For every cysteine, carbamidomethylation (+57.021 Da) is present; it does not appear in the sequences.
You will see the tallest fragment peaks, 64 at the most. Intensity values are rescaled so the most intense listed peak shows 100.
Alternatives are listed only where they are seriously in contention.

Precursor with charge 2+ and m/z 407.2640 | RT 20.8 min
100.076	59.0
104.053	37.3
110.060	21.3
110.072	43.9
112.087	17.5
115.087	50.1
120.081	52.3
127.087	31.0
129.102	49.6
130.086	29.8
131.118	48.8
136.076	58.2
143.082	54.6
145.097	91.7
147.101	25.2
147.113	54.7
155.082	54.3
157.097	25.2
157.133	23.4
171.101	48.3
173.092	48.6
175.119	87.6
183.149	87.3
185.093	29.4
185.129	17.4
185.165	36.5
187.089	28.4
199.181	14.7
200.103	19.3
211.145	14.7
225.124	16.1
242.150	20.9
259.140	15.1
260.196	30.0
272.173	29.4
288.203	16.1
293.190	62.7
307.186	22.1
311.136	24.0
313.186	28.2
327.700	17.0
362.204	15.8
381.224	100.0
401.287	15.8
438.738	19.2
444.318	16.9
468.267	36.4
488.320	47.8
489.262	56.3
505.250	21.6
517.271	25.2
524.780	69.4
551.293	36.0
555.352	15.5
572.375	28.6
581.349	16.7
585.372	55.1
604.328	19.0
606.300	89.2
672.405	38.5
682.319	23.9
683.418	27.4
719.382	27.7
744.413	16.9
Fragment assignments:
y1+ +K: 147.113
y2+ +L: 260.196
y4+ +AL: 444.318
y5+ +Q: 572.375
b2+ +LQ: 242.150
y1-H2O+: 129.102
y1-NH3+: 130.086
y5-NH3+: 555.352
b2-NH3+: 225.124
Best hit: LQQALLK, fairly high, 90%
Mods: none
Elemental formula: C37H68N10O10
Calculated mass: 812.5120 Da
Precursor error: +1.8 ppm
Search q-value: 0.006
Protein's organism: Chlamydomonas reinhardtii
Observed mass: 812.513 Da

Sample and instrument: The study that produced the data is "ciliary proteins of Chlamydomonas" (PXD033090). The sample originates from Chlamydomonas reinhardtii. Recorded for this sample: strain: 21gr (CC-1690, mt+); genotype: wild type; material: cilia. Protease used: trypsin. Note that the data were acquired on Q Exactive HF with HCD fragmentation.